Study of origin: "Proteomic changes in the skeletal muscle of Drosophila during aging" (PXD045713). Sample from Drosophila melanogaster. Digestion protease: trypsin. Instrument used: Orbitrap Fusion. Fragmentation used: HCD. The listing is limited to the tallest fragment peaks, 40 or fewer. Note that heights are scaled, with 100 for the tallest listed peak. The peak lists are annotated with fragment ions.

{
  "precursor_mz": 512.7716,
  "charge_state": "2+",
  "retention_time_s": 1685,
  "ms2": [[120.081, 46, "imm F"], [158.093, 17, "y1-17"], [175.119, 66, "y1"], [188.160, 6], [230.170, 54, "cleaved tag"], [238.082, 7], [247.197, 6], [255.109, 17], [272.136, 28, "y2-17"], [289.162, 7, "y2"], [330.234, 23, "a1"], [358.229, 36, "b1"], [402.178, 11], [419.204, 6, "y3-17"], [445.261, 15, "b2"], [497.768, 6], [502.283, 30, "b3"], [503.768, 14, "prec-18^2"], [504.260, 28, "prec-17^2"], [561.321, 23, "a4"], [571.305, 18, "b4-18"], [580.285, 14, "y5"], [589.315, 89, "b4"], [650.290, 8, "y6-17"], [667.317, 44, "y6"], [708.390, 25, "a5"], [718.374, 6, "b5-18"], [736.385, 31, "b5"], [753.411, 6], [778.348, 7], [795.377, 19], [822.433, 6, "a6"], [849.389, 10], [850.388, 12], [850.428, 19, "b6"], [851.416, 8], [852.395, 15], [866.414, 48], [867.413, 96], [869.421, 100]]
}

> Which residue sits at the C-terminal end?
Arginine, R.

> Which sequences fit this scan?
(+229.16)-QSGSFNR
Reliability: 99%